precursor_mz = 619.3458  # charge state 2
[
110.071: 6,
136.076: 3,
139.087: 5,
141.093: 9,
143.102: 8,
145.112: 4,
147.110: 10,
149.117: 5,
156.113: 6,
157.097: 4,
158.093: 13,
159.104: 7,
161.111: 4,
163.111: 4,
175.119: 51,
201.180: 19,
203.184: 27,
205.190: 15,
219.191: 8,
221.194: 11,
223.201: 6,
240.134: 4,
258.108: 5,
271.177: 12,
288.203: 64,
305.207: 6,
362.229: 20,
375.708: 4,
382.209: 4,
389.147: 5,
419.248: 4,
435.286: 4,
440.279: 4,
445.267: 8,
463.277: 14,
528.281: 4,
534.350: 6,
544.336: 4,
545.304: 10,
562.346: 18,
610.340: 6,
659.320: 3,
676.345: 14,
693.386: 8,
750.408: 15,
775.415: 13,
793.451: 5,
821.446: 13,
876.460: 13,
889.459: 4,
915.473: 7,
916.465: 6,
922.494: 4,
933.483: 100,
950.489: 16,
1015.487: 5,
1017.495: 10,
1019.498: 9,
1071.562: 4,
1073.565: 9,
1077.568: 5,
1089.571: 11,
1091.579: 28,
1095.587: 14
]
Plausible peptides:
1) [iTRAQ8plex]-GTVMGAELR: 85%
2) [iTRAQ8plex]-GTVMGAEIR: 15%
Calculated monoisotopic mass: 1236.6803 Da
Precursor error: -2.6 ppm
Matched intensity: 47%
Neutral mass: 1236.677 Da
Assigned peaks, taking the likeliest candidate:
288.203	y2
175.119	y1
362.229	b1
562.346	b3
950.489	b7
750.408	b5
463.277	b2
676.345	y6
821.446	b6
775.415	y7
876.460	y8
158.093	y1-NH3
271.177	y2-NH3
545.304	y5
693.386	b4
445.267	b2-H2O
610.340	precursor-H2O^2
534.350	a3
258.108	int. GAE
793.451	a6
389.147	int. MGAE
922.494	a7
435.286	a2
528.281	y5-NH3
544.336	b3-H2O
659.320	y6-NH3

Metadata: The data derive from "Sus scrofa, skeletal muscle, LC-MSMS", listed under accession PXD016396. Taxonomy: Sus scrofa domesticus. Experimental condition: run type: fraction series; strain: Duroc x Landrace x Large White crossbred; material: longissimus dorsi skeletal muscle; multiplexed diets: control (1.31% lysine), lysine deficiency (0.83% lysine), lysine rescue, pooled reference; fraction: 14. Digestion of the proteins employed trypsin. MS instrument: Orbitrap Fusion | fragmentation: HCD.